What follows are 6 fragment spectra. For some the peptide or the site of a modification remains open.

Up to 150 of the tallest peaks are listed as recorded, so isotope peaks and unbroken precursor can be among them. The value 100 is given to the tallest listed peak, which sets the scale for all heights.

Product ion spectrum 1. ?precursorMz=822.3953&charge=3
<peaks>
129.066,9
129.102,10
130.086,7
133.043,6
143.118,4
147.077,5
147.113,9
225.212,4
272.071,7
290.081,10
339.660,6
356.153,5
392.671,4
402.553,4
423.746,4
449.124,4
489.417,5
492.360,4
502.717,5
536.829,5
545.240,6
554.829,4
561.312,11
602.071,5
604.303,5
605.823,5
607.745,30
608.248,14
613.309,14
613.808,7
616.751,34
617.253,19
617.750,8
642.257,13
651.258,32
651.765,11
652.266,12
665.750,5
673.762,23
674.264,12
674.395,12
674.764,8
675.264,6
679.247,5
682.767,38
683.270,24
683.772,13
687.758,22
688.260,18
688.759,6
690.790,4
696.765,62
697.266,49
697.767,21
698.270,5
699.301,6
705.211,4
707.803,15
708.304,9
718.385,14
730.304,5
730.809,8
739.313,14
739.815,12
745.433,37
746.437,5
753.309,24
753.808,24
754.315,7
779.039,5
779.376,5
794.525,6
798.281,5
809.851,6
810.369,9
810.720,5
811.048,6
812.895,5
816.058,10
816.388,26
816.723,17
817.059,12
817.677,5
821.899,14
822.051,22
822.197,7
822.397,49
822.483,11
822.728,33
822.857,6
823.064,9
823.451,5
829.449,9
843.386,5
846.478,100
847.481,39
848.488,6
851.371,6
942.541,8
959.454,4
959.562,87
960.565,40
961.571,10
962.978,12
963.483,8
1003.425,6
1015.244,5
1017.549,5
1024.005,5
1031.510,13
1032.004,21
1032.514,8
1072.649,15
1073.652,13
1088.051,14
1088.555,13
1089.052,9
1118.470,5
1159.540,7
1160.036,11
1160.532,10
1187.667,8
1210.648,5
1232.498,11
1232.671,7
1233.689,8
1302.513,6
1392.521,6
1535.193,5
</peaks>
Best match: EC(+57.02)LHRFC(+57.02)NDC(+57.02)IITALRSGNK selected as M+1
Estimated confidence: near certain
Elemental formula: C101H166N34O32S3; Share of listed intensity explained: 61%
Labelled peaks: y8 846.478 | y9 959.562 | b10²⁺ 696.765 | b10²⁺ M+1 697.266 | y9 M+1 960.565 | y8 M+1 847.481 | y7 745.433 | b9²⁺ 616.751 | b9-H2O²⁺ 607.745 | p-NH3³⁺ 816.388 | b11²⁺ M+1 753.808 | b11²⁺ 753.309 | b10-H2O²⁺ 687.758 | b10²⁺ M+2 697.767 | y17²⁺ M+1 1032.004 | b9²⁺ M+1 617.253 | b10-H2O²⁺ M+1 688.260 | p-NH3³⁺ M+1 816.723 | y10 1072.649 | y18²⁺ 1088.051 | b9-H2O²⁺ M+1 608.248 | y18²⁺ M+1 1088.555 | y17²⁺ 1031.510 | y10 M+1 1073.652 | y16²⁺ 962.978 | p-NH3³⁺ M+2 817.059 | y6 674.395 | b19²⁺ M+1 1160.036 | b9 1232.498 | y5 561.312 | b2 290.081 | y1-H2O 129.102 | p-H2O³⁺ 816.058 | b19²⁺ M+2 1160.532 | y9 M+2 961.571 | y8-NH3 829.449 | y1 147.113 | y18²⁺ M+2 1089.052 | y9-NH3 942.541 | y16²⁺ M+1 963.483 | b9²⁺ M+2 617.750 | y17²⁺ M+2 1032.514 | b11²⁺ M+2 754.315 | y1-NH3 130.086 | y11 1232.671 | b19²⁺ 1159.540 | b2-H2O 272.071 | y8 M+2 848.488 | b10 1392.521 | b10-H2O²⁺ M+2 688.759 | b13-H2O²⁺ 851.371 | b12²⁺ 809.851 | b5-H2O²⁺ 339.660 | b7 1003.425 | imm C(cam) 133.043 | y7 M+1 746.437 | b6 843.386 | b10²⁺ M+3 698.270 | y10²⁺ 536.829 | y8²⁺ 423.746

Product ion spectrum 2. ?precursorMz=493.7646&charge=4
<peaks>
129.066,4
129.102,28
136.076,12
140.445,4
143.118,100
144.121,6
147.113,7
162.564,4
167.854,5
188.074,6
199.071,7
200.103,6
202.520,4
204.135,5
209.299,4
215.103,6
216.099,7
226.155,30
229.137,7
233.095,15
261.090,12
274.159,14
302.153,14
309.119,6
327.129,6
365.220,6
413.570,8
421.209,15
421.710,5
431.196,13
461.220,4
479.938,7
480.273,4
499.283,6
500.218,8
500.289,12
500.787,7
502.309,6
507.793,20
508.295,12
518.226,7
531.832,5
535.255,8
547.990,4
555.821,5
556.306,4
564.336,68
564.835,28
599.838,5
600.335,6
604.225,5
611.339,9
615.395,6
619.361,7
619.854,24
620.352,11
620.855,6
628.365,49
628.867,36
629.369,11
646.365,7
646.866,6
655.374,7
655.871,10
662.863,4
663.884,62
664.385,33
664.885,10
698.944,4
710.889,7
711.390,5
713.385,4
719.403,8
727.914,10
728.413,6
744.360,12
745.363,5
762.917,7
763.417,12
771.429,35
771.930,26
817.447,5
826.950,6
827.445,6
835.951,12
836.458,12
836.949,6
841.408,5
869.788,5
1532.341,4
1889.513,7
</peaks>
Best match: (+57.02)-IMESQAQLQRDLQRAK
Estimated confidence: toss-up
Could also be: IM(+57.02)ESQAQLQRDLQRAK (long shot)
Labelled peaks under the best match: a1 143.118 | y9²⁺ 564.336 | y11²⁺ 663.884 | y10²⁺ 628.365 | y10²⁺ M+1 628.867 | y13²⁺ 771.429 | y11²⁺ M+1 664.385 | y9²⁺ M+1 564.835 | y1-H2O 129.102 | y13²⁺ M+1 771.930 | y10-NH3²⁺ 619.854 | y8²⁺ 507.793 | ME-CO internal 233.095 | a2 274.159 | b2 302.153 | b3 431.196 | y13-NH3²⁺ M+1 763.417 | y8²⁺ M+1 508.295 | ME internal 261.090 | y14²⁺ 835.951 | y14²⁺ M+1 836.458 | y10²⁺ M+2 629.369 | y10-NH3²⁺ M+1 620.352 | y11-NH3²⁺ M+1 655.871 | y12²⁺ 727.914 | y11²⁺ M+2 664.885 | b4-H2O 500.218 | y12-NH3²⁺ 719.403 | y10-H2O²⁺ 619.361 | SQ internal 216.099 | y13-NH3²⁺ 762.917 | y1 147.113 | b4 518.226 | y11-NH3²⁺ 655.374 | y8-NH3²⁺ 499.283 | y4 502.309 | y14-H2O²⁺ 826.950 | y12²⁺ M+1 728.413 | y10-NH3²⁺ M+2 620.855 | a1 M+1 144.121 | y5 615.395 | QA internal 200.103 | y14-H2O²⁺ M+1 827.445 | y9-NH3²⁺ 555.821

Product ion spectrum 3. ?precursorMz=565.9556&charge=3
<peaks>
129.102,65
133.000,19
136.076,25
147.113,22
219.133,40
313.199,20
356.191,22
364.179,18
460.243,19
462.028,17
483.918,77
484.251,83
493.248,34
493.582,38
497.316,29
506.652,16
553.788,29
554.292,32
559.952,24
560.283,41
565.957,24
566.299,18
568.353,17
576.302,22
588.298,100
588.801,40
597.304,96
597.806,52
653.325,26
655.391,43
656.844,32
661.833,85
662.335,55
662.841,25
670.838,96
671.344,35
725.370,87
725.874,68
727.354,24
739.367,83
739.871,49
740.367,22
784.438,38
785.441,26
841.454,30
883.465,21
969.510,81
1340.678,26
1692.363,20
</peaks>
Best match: (+43.01)-LRLAASEGQHSFHLS
Estimated confidence: likely
Labelled peaks: b11-H2O²⁺ 588.298 | b12²⁺ 670.838 | b11²⁺ 597.304 | b12-H2O²⁺ 661.833 | b13²⁺ 739.367 | b9 969.510 | a1 129.102 | b12-H2O²⁺ M+1 662.335 | b11²⁺ M+1 597.806 | b13²⁺ M+1 739.871 | b6 655.391 | p-NH3³⁺ 560.283 | b11-H2O²⁺ M+1 588.801 | y2 219.133 | b7 784.438 | b12²⁺ M+1 671.344 | b10²⁺ M+1 554.292 | b8 841.454 | b4 497.316 | b10²⁺ 553.788 | b12 1340.678 | b7 M+1 785.441 | b12-H2O²⁺ M+2 662.841 | p³⁺ 565.957 | p-H2O³⁺ 559.952 | y6 727.354 | b13²⁺ M+2 740.367 | y3 356.191 | b2 313.199 | y6²⁺ 364.179 | b5 568.353

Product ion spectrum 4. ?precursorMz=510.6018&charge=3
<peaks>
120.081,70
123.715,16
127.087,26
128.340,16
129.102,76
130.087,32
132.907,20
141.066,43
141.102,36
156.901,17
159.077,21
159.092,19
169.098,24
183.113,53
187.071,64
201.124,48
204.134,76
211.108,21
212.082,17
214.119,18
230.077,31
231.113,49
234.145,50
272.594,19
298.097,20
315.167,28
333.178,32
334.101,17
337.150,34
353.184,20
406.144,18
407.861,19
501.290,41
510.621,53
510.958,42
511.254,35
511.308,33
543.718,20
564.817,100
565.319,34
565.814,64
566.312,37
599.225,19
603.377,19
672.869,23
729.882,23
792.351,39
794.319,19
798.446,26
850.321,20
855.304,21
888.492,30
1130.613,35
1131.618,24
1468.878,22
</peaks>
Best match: ADNVEIARQSIE(+57.02)K
Estimated confidence: likely
Labelled peaks: y1-H2O 129.102 | y9²⁺ 565.814 | b2 187.071 | y8²⁺ 501.290 | y9²⁺ M+1 566.312 | y9 1130.613 | y1-NH3 130.087 | y2 333.178 | y7 888.492 | y2-H2O 315.167 | y9 M+1 1131.618 | y12²⁺ 729.882 | a2 159.077

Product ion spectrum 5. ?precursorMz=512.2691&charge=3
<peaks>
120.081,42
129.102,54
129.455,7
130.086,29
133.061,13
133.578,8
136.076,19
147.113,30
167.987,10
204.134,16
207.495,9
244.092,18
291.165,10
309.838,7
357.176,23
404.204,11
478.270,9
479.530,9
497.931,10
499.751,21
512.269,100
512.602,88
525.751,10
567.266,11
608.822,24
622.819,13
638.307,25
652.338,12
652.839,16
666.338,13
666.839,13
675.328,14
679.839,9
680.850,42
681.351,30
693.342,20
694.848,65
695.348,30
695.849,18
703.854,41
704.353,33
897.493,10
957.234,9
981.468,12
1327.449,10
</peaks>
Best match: (+43.01)-GRFYAFGRVFSGK
Estimated confidence: likely
Labelled peaks: p³⁺ 512.269 | p³⁺ M+1 512.602 | b12²⁺ 694.848 | y1-H2O 129.102 | imm F 120.081 | y1 147.113 | b12²⁺ M+1 695.348 | y1-NH3 130.086 | b5 638.307 | b8²⁺ 499.751 | imm Y 136.076 | b12²⁺ M+2 695.849 | y2 204.134 | b10²⁺ 622.819 | b11²⁺ 666.338 | b11²⁺ M+1 666.839 | b8-NH3 981.468 | b4 567.266 | b3 404.204 | y3 291.165 | y8 897.493

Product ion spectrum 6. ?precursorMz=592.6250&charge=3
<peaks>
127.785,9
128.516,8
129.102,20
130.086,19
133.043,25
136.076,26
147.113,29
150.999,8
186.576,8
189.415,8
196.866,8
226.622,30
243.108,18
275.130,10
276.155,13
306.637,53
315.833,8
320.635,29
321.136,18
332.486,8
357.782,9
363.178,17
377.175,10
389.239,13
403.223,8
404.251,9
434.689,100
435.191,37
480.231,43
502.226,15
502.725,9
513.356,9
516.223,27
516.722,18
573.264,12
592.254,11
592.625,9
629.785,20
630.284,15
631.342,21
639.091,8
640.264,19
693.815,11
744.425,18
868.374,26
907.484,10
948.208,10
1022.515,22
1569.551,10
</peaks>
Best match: ARDHC(+57.02)LDYLNQLEK selected as M+1
Estimated confidence: near certain
Elemental formula: C75H119N23O25S; Share of listed intensity explained: 67%
Labelled peaks: b7²⁺ 434.689 | b4 480.231 | b7²⁺ M+1 435.191 | y1 147.113 | b5²⁺ 320.635 | b8²⁺ 516.223 | b7 868.374 | imm Y 136.076 | imm C(cam) 133.043 | y8 1022.515 | y5 631.342 | b10²⁺ 629.785 | y1-H2O 129.102 | b5 640.264 | y1-NH3 130.086 | b5²⁺ M+1 321.136 | y6 744.425 | b8²⁺ M+1 516.722 | NQ internal 243.108 | b10²⁺ M+1 630.284 | y2 276.155 | y3 389.239 | b11²⁺ 693.815 | y7 907.484 | b6²⁺ 377.175

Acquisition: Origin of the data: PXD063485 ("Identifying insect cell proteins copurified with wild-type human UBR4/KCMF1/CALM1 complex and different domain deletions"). The analysed material came from Trichoplusia ni. Sample conditions: strain: High Five cells; material: purified recombinant human UBR4/KCMF1/CALM1 complex with copurified insect proteins; extract: HisTrap affinity and size-exclusion purification. The peptides come from proteins digested with trypsin. Which instrument and fragmentation? Orbitrap Exploris 480 and HCD.